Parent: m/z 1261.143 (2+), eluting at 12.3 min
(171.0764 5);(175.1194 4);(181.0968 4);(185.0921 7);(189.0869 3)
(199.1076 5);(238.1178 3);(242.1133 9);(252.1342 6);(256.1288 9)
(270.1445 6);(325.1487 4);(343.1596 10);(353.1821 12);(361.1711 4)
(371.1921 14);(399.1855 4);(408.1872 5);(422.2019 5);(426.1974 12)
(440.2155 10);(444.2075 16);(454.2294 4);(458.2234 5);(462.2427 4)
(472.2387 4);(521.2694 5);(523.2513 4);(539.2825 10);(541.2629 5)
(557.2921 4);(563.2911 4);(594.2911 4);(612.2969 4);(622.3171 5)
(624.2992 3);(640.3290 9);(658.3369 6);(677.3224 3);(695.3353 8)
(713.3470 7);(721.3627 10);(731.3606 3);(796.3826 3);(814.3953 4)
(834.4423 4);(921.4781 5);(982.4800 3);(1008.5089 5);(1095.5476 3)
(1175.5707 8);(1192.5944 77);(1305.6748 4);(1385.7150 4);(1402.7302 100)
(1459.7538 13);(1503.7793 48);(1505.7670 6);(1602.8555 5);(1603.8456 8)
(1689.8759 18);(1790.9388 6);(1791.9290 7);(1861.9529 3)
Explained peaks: 175.12 (y(1)), 462.24 (y(3)), 563.29 (y(4)), 721.36 (y(6)), 834.44 (y(7)), 921.48 (y(8)), 1008.51 (y(9)), 1095.55 (y(10)), 1192.59 (y(11)), 1305.67 (y(12)), 1402.73 (y(13)), 1503.78 (y(14)), 1602.86 (y(15)), 1689.88 (y(16)), 1790.94 (y(17)), 1861.95 (y(18)), 189.09 (b(2)), 361.17 (b(4)), 731.36 (b(8)), 1175.57 (y(11)-NH3), 1385.72 (y(13)-NH3), 171.08 (b(2)-H2O), 242.11 (b(3)-H2O), 343.16 (b(4)-H2O), 444.21 (b(5)-H2O), 541.26 (b(6)-H2O), 713.35 (b(8)-H2O), 814.40 (b(9)-H2O), 181.10 (TP-H2O internal), 185.09 (PS internal), 199.11 (TP internal), 252.13 (PTA-H2O internal), 270.14 (PTA internal), 371.19 (ATTP internal), 458.22 (PTATS internal), 472.24 (PSSSL internal), 557.29 (PTATSV internal), 1603.85 (y(15) M+1), 1791.93 (y(17) M+1)
Proposed peptides: {"STATTPTATSVTPIPSSSLGTTWTR": "high, 99%"}
Elemental formula: C108H177N29O40 | Calculated mass: 2520.2708 Da | Share of listed intensity explained: 75% | Bonds covered: 18 of 24 | Neutral mass: 2520.271 Da | Residues whose order the peaks leave open: S1-T2, A3-T4, T5-T7, G20-T21, W23-T24

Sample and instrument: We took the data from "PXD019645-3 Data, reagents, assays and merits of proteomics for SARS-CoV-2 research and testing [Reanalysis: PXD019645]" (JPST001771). Experimental condition: material: cells. The peptides come from proteins digested with trypsin. MS instrument: Orbitrap Fusion Lumos.